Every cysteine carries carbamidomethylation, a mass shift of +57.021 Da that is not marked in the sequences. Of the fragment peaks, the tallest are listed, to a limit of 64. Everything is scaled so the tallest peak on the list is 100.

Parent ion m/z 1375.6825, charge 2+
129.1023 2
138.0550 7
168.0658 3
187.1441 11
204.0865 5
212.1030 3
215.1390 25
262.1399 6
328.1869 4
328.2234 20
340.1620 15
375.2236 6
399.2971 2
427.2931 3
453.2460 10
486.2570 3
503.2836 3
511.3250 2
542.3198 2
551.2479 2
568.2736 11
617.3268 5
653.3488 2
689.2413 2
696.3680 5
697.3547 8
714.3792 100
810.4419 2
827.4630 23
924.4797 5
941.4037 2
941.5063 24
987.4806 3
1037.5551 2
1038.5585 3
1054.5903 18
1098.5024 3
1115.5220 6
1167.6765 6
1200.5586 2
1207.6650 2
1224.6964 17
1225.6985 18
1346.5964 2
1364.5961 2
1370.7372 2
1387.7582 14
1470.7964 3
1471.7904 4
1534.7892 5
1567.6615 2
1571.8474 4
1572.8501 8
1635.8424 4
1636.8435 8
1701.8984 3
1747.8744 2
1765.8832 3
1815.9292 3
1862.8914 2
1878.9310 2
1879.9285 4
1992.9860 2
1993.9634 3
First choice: TLLVDESNNETM(ox)YGLLNLPNQIDK (secure, 99%)
Theoretical neutral mass: 2749.3480 Da | Precursor error: +0.9 ppm | Bonds covered: 19 of 23 | Precursor neutral mass: 2749.350 Da
Peak annotations:
y1-18 129.1023
a2 187.1441
int(PN) 212.1030
b2 215.1390
y2 262.1399
int(LVD) 328.1869
b3 328.2234
int(PNQ) 340.1620
y3 375.2236
a4 399.2971
b4 427.2931
int(LPNQ) 453.2460
y4-17 486.2570
y4 503.2836
b5 542.3198
int(PNQID) 568.2736
y5 617.3268
b6-18 653.3488
y6-18 696.3680
y6-17 697.3547
y6 714.3792
y7-17 810.4419
y7 827.4630
y8-17 924.4797
y8 941.5063
y9-17 1037.5551
y9-17 isotope 1038.5585
y9 1054.5903
b10-17 1098.5024
b10 1115.5220
y10 1167.6765
y11-17 1207.6650
y11 1224.6964
y11 isotope 1225.6985
y12-17 1370.7372
y12 1387.7582
y13-64 1470.7964
y13-64 isotope 1471.7904
y13 1534.7892
y14-64 1571.8474
y14 1635.8424
y14 isotope 1636.8435
y15-17 1747.8744
y16 1878.9310
y16 isotope 1879.9285
y17 1992.9860
y17 isotope 1993.9634

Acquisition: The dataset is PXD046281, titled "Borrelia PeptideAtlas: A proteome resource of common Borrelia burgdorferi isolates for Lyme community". Organism(s): Borreliella burgdorferi. Conditions of this sample: run type: fraction series; strain: B31-5A4; extract: total proteome, high pH reversed-phase fractionation; fraction: fraction 4.